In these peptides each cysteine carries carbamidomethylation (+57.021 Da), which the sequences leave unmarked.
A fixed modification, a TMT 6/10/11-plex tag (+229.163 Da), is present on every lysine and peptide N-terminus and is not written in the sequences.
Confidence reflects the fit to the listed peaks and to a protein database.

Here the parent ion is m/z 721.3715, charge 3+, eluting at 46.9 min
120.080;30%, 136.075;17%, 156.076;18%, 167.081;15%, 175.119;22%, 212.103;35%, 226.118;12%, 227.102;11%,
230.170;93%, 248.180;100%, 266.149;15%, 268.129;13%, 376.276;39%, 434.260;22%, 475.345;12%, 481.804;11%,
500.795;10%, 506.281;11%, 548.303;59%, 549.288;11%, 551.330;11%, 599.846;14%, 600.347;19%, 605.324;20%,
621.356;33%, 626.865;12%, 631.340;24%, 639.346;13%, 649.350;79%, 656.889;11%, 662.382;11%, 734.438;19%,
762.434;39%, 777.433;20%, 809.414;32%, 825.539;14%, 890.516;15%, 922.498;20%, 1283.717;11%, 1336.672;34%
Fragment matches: 175.119 -> y1 +R, 639.346 -> y5, 434.260 -> b2 +GF, 548.303 -> b3 +N, 649.350 -> b4 +T, 762.434 -> b5 +L, 809.414 -> y7-CH4SO, 922.498 -> y8-CH4SO, 1336.672 -> y12-CH4SO, 631.340 -> b4-H2O, 621.356 -> a4, 734.438 -> a5, 120.080 -> immonium F, 136.075 -> immonium Y, 230.170 -> cleaved tag
Leading candidate: GFNTLPSTEISM(ox)YTLSR
Chance of being right: 90%
Other contenders: none
Formula: C92[13C]4H153N22[15N]O31S
Share of listed intensity explained: 53%
Source protein: Voltage-dependent calcium channel gamma-2 subunit (Cacng2, Q71RJ2)
Residues: 259-275
Observed mass: 2161.093 Da

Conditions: The sample was prepared from Rattus norvegicus. Recorded for this sample: material: whole brain. Enzymatic digestion was performed using trypsin. Acquisition details: instrument Orbitrap Fusion, fragmentation HCD.